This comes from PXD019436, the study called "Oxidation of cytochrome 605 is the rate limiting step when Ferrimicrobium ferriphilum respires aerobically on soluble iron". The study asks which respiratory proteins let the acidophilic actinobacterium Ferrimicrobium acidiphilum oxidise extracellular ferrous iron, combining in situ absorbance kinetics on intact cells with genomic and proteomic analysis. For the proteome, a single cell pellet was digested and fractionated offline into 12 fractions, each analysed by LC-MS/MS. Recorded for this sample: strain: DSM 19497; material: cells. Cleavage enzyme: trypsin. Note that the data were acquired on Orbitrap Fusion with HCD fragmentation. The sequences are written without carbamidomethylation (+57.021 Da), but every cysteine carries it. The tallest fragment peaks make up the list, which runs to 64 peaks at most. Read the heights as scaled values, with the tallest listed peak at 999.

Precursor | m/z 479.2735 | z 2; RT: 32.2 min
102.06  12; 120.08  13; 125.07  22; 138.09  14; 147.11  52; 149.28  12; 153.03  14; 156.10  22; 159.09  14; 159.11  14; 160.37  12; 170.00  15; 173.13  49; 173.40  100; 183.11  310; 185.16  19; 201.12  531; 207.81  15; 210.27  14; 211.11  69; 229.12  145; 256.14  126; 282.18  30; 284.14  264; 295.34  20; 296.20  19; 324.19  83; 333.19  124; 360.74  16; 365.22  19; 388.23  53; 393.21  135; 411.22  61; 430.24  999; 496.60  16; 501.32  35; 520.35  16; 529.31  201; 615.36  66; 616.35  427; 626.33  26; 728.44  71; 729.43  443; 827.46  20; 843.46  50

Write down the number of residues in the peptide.
8 amino acid residues.

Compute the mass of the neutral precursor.
The neutral mass is 956.532 Da, from (m/z − 1.00728) × 2.

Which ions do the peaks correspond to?
147.11 is y1 | 333.19 is y2 | 430.24 is y3 | 529.31 is y4 | 616.35 is y5 | 729.43 is y6 | 365.22 is y6^2 | 229.12 is b2 | 211.11 is b2-H2O | 324.19 is b3-H2O | 411.22 is b4-H2O | 102.06 is a1 | 201.12 is a2 | 256.14 is internal PW-CO | 284.14 is internal PW | 159.09 is imm W

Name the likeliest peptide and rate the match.
EVLSVPWK
Conf.: almost certain, 99%
Probably mixed in: LDLNLGGVR [z=2] - 388.23 is y4 | 501.32 is y5 | 615.36 is y6 | 728.44 is y7 | 843.46 is y8